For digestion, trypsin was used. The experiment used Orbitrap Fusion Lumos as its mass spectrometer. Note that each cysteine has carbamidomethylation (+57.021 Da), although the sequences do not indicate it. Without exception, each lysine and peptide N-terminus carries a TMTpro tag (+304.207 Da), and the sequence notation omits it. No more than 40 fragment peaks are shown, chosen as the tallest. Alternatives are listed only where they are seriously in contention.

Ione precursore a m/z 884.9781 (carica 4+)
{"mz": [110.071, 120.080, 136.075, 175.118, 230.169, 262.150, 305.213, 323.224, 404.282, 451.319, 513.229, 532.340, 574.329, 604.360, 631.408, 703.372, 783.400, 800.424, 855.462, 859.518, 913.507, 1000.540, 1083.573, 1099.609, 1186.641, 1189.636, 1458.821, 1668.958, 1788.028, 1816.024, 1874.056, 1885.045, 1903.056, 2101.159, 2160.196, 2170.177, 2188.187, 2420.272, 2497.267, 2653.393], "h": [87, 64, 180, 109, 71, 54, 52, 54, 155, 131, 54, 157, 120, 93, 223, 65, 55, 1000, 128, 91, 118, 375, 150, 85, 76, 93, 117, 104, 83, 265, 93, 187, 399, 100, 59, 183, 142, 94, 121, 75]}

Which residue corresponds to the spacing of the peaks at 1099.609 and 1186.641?
A residue mass of 87.032, that of serine (S), matches the observed gap of 87.032.

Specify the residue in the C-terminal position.
Arginine, R.

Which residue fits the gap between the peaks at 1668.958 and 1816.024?
Observed difference: 147.066. Matching residue: phenylalanine (F). Residue mass: 147.068.

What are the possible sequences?
1. VQVLDTNDLRPLFSPTSYSVSLPENTAIR (confidence 0.99)

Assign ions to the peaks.
y1+ (175.118), y5+ (574.329), y6+ (703.372), y7+ (800.424), y8+ (913.507), y9+ (1000.540), y10+ (1099.609), y11+ (1186.641), b1+ (404.282), b2+ (532.340), b3+ (631.408), b5+ (859.518), b8+ (1189.636), b10+ (1458.821), b12+ (1668.958), b13+ (1816.024), b14+ (1903.056), b16+ (2101.159), b17+ (2188.187), y7-NH3+ (783.400), b14-H2O+ (1885.045), b17-H2O+ (2170.177), b19-H2O+ (2420.272), a13+ (1788.028), a17+ (2160.196), internal PENTA (513.229), Imm-F (120.080), Imm-Y (136.075), whole tag (305.213)

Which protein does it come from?
FAT atypical cadherin 1 (Fat1, A0A1L1SQU7), residues 138 to 166.

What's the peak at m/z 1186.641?
Identity of m/z 1186.641: y11+ - the last 11 residues (SVSLPENTAIR), charge 1+.

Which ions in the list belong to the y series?
y1, y5, y6, y7, y8, y9, y10 and y11.